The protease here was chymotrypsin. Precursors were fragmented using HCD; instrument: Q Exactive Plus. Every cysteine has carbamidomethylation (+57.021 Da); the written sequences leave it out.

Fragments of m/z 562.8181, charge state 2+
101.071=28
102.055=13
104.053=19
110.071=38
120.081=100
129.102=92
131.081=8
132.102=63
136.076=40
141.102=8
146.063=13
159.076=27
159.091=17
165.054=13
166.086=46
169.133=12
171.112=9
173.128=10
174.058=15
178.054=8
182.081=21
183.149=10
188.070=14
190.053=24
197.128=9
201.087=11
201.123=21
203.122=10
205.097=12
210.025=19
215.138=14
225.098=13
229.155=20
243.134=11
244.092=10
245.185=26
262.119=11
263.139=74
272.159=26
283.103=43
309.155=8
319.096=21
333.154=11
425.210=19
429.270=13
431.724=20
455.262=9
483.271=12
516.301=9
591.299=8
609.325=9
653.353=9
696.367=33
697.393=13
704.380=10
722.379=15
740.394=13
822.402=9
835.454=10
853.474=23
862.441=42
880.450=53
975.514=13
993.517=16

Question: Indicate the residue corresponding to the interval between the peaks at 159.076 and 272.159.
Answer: The two peaks differ by 113.083; this matches leucine or isoleucine (L/I), residue mass 113.084.

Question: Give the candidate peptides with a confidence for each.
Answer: TGILSHSPSLL - 99%

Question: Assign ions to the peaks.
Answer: immonium H at 110.071 | a2 at 131.081 | y1 at 132.102 | b2 at 159.076 | y2 at 245.185 | b3 at 272.159 | internal-LSHS at 425.210 | y4 at 429.270 | b9-H2O++ at 431.724 | y5 at 516.301 | b7 at 696.367 | y7-H2O at 722.379 | y7 at 740.394 | y8 at 853.474 | b9-H2O at 862.441 | b9 at 880.450 | b10-H2O at 975.514

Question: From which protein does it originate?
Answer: NAD-capped RNA hydrolase NUDT12 (NUDT12, Q9BQG2), residues 29 to 39.

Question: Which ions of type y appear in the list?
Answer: y1, y2, y4, y5, y7 and y8.